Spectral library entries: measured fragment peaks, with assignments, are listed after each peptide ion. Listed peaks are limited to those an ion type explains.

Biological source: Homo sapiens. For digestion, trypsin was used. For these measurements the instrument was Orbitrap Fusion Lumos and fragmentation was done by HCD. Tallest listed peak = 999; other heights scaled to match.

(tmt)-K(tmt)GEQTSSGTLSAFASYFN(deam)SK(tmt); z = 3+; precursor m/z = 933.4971
BEGIN PEAKS
    120.081; 85 (imm F)
    230.170; 330 (intact tag)
    376.273; 131 (y1)
    387.249; 62 (b3^2)
    451.279; 105 (b4^2)
    463.308; 999 (y2)
    501.804; 70 (b5^2)
    545.316; 72 (b6^2)
    578.336; 435 (y3)
    617.347; 201 (b8^2)
    658.865; 185 (b9-18^2)
    667.869; 575 (b9^2)
    724.411; 277 (b10^2)
    725.403; 318 (y4)
    758.922; 343 (b11-18^2)
    767.927; 349 (b11^2)
    768.427; 429 (b11^2 iso1)
    794.445; 228 (b12-18^2)
    803.448; 194 (b12^2)
    876.974; 160 (b13^2)
    888.465; 185 (y5)
    947.012; 93 (b15-18^2)
    947.506; 129 (b15-17^2)
    975.491; 204 (y6)
    1046.522; 182 (y7)
    1193.611; 94 (y8)
    1264.636; 74 (y9)
END PEAKS
How sure: 0.99

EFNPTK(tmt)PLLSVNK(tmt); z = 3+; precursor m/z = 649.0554
BEGIN PEAKS
    120.081; 199 (imm F)
    183.149; 182 (int PL-28)
    211.144; 168 (int PL)
    230.170; 999 (intact tag)
    249.123; 328 (a2)
    259.108; 105 (b2-18)
    262.118; 55 (int FN)
    277.119; 125 (b2)
    324.229; 56 (int PLL)
    373.151; 160 (b3-18)
    376.277; 277 (y1)
    391.161; 49 (b3)
    441.303; 92 (int TK(tmt)-18)
    459.313; 53 (int TK(tmt))
    473.294; 48 (y2-17)
    490.319; 488 (y2)
    538.356; 137 (int PTK(tmt)-18)
    556.365; 276 (int PTK(tmt))
    589.387; 180 (y3)
    676.419; 479 (y4)
    678.953; 74 (y8^2)
    766.502; 62 (int PTK(tmt)PL)
    778.001; 180 (y10^2)
    778.506; 336 (y10^2 iso1)
    789.503; 245 (y5)
    928.510; 41 (b6-18)
    946.520; 48 (b6)
    982.613; 57 (y7-17)
    999.638; 486 (y7)
END PEAKS
How sure: 0.99

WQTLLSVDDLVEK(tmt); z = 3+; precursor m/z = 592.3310
BEGIN PEAKS
    159.091; 122 (imm W)
    159.112; 60 (int SV-28)
    187.107; 38 (int SV)
    187.143; 37 (int TL-28)
    201.123; 89 (int LS)
    215.139; 43 (int TL)
    229.118; 48 (int DL)
    230.114; 22 (int QT)
    230.170; 210 (intact tag)
    231.061; 21 (int DD)
    244.158; 23 (y2-18^2)
    298.118; 43 (b2-17)
    302.136; 30 (int SVD)
    315.145; 129 (b2)
    328.224; 23 (int TLL)
    330.129; 42 (int VDD)
    344.147; 20 (int DDL)
    376.276; 513 (y1)
    398.183; 53 (b3-18)
    416.194; 58 (b3)
    417.164; 53 (int SVDD)
    456.282; 22 (int QTLL)
    487.307; 121 (y2-18)
    505.319; 999 (y2)
    511.268; 66 (b4-18)
    512.255; 29 (b4-17)
    529.275; 45 (b4)
    604.387; 386 (y3)
    614.368; 28 (a5)
    624.354; 22 (b5-18)
    625.343; 43 (b5-17)
    642.364; 36 (b5)
    711.383; 46 (b6-18)
    717.468; 33 (y4)
    729.395; 22 (b6)
    832.495; 36 (y5)
    947.522; 45 (y6)
    1058.519; 36 (b9)
END PEAKS
How sure: 0.99

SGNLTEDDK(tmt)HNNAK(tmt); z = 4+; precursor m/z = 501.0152
BEGIN PEAKS
    110.071; 428 (imm H)
    117.066; 254 (a2)
    145.061; 337 (b2)
    172.072; 131 (int GN)
    230.170; 925 (intact tag)
    259.104; 368 (b3)
    376.276; 609 (y1)
    390.577; 169 (y6^3)
    406.733; 271 (y5^2)
    428.920; 167 (y7^3)
    447.313; 666 (y2)
    467.262; 204 (y8^3)
    510.276; 324 (y9^3)
    543.959; 999 (y10^3)
    561.356; 848 (y3)
    581.653; 300 (y11^3)
    585.360; 269 (y6^2)
    588.320; 115 (int DDK(tmt))
    619.667; 93 (y12^3)
    642.874; 163 (y7^2)
    658.375; 190 (y4-17)
    675.399; 834 (y4)
    700.388; 263 (y8^2)
    717.358; 102 (int EDDK(tmt))
    756.395; 97 (y9-17^2)
    764.909; 278 (y9^2)
    812.454; 161 (y5)
    815.432; 274 (y10^2)
END PEAKS
How sure: 0.99

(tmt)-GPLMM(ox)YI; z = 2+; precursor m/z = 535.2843
BEGIN PEAKS
    132.102; 33 (y1)
    136.075; 541 (imm Y)
    230.170; 218 (intact tag)
    283.111; 70 (int M(ox)Y-28)
    287.191; 57 (b1)
    295.165; 123 (y2)
    311.104; 21 (int M(ox)Y)
    384.245; 18 (b2)
    442.202; 18 (y3)
    469.333; 104 (a3)
    497.328; 545 (b3)
    503.285; 90 (prec-64^2)
    600.376; 129 (a4)
    628.368; 999 (b4)
    711.406; 214 (b5-64)
    775.403; 332 (b5)
    874.464; 31 (b6-64)
    938.459; 34 (b6)
END PEAKS
How sure: 0.98